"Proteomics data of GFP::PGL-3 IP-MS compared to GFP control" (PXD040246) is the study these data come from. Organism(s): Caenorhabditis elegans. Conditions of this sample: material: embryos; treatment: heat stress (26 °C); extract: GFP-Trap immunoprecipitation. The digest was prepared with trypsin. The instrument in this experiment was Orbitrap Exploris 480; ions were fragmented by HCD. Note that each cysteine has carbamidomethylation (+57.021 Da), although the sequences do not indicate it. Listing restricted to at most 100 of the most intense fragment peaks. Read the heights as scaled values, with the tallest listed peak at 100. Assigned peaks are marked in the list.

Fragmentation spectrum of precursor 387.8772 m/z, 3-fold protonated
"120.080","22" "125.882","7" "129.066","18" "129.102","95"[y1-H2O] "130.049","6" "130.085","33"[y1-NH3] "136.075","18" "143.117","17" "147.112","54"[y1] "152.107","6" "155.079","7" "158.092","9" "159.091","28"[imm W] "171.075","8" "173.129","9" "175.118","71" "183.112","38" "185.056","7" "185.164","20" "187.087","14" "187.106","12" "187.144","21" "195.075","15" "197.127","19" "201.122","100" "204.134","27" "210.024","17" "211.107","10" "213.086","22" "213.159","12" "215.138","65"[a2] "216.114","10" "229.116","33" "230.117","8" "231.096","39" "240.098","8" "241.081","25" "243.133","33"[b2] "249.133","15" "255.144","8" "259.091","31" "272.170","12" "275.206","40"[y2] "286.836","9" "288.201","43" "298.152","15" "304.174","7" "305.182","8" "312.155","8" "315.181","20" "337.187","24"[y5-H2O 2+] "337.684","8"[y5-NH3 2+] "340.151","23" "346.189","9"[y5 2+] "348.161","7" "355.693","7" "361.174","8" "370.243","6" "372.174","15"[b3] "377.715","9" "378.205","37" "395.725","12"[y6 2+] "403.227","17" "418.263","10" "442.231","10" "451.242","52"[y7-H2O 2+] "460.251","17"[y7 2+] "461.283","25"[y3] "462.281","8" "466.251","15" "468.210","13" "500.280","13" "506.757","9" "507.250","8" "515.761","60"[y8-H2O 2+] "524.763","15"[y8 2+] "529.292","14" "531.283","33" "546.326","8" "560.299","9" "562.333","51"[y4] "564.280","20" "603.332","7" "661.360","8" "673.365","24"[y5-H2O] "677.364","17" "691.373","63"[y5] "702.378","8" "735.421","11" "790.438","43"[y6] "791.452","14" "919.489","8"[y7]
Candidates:
1) LEEVETWKK (very high)
Mods: none
Molecular formula: C53H84N12O17
Error: +1.7 ppm
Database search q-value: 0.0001
Neutral mass: 1160.610 Da
Order not shown by the fragments: none